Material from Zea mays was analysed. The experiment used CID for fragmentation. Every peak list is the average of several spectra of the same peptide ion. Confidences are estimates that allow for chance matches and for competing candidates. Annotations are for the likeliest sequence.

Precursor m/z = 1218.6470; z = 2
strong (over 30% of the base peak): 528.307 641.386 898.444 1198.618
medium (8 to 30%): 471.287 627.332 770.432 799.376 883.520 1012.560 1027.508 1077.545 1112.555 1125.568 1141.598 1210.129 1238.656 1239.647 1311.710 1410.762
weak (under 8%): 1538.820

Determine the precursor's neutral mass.
2435.279 Da, from (m/z − 1.00728) × 2.

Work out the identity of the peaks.
y4 471.287
y5 528.307
b6 627.332
y6 641.386
y7 770.432
b8 799.376
y8 883.520
b9 898.444
y9 1012.560
y19++ 1027.508
y21++ 1112.555
b11 1125.568
y10 1141.598
y11 1198.618
prec-NH3++ 1210.129
b12 1238.656
b12 isotope 1239.647
y12 1311.710
y13 1410.762
y14 1538.820

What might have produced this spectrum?
VIAVDEDGVQVLGEELEIGPVQK (99%)

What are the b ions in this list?
b6, b8, b9, b11 and b12.